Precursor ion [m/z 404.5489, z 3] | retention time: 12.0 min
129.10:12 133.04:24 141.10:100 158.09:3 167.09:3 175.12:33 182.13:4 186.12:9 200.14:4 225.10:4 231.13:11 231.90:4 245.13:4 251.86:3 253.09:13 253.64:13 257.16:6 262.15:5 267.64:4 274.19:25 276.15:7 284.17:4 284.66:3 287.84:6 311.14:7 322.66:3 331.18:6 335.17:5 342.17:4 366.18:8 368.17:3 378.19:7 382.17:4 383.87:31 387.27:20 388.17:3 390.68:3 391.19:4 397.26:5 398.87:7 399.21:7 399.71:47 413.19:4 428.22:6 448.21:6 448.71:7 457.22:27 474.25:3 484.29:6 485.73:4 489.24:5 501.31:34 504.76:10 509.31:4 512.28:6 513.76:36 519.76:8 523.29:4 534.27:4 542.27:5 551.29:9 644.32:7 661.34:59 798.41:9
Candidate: K[Carbamidomethyl]LDHC[Carbamidomethyl]NIVR
ID confidence: doubtful
Other possibilities: [Carbamidomethyl]-KLDHC[Carbamidomethyl]NIVR, doubtful; KLD[Carbamidomethyl]HC[Carbamidomethyl]NIVR, doubtful
Assignments for the leading candidate: 133.04 -> Imm-C(cam), 141.10 -> b2-H2O++, 158.09 -> y1-NH3+, 175.12 -> y1+, 225.10 -> DH-CO internal, 253.09 -> DH internal, 257.16 -> y2-NH3+, 267.64 -> b4-NH3++, 274.19 -> y2+, 276.15 -> b4++, 322.66 -> y5-NH3++, 331.18 -> y5++, 366.18 -> LDH internal, 387.27 -> y3+, 388.17 -> C[Carbamidomethyl]NI internal, 391.19 -> y6-NH3++, 398.87 -> prec-NH3+++, 399.21 -> prec-NH3+++ isotope, 399.71 -> y6++, 448.21 -> y7-H2O++, 448.71 -> y7-H2O++ isotope, 457.22 -> y7++, 484.29 -> y4-NH3+, 501.31 -> y4+, 504.76 -> y8-H2O++, 513.76 -> y8++, 534.27 -> b4-NH3+, 551.29 -> b4+, 644.32 -> y5-NH3+, 661.34 -> y5+, 798.41 -> y6+

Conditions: Organism: Homo sapiens. Conditions of this sample: treatment: GSK3 beta kinase. The sample was digested using trypsin. Which instrument and fragmentation? Orbitrap Exploris 480 and HCD.